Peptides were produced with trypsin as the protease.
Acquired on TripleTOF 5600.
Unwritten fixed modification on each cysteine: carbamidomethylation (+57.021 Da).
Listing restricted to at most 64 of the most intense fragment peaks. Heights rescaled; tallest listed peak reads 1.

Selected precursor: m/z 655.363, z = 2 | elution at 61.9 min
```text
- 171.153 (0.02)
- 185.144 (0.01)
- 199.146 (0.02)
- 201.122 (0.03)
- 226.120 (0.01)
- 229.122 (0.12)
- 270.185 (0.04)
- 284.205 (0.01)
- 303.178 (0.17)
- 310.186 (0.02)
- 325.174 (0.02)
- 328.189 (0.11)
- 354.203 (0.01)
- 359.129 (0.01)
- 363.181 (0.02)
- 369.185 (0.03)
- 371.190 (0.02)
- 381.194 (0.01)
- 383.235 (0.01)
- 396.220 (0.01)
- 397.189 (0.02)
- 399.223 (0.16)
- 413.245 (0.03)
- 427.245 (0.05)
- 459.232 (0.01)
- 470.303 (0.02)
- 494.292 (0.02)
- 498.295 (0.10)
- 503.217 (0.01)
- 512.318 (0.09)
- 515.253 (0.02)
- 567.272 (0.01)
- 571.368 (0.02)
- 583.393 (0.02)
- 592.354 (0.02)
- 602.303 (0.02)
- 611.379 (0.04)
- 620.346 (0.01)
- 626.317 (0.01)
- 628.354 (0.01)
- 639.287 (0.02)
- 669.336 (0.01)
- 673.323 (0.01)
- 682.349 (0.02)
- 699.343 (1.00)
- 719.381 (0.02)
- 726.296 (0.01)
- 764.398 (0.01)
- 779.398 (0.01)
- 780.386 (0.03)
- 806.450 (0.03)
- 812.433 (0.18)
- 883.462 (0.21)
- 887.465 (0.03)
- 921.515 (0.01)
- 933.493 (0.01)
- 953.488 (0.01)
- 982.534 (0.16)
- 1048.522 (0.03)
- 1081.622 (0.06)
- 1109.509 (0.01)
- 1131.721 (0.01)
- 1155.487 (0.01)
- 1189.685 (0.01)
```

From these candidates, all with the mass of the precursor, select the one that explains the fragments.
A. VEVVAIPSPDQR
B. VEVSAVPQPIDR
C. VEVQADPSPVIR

A: VEVVAIPSPDQR. Matching b and y ions: 10 for A, 3 for B and 3 for C.

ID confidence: very strong
Fragment matches: [(303.178, "y2 +QR"), (515.253, "y4 +PD"), (699.343, "y6 +PS"), (812.433, "y7 +I"), (883.462, "y8 +A"), (982.534, "y9 +V"), (229.122, "b2 +VE"), (328.189, "b3 +V"), (498.295, "b5 +VA"), (611.379, "b6 +I"), (201.122, "a2"), (470.303, "a5"), (199.146, "internal-VV"), (270.185, "internal-VVA"), (399.223, "internal-EVVA")]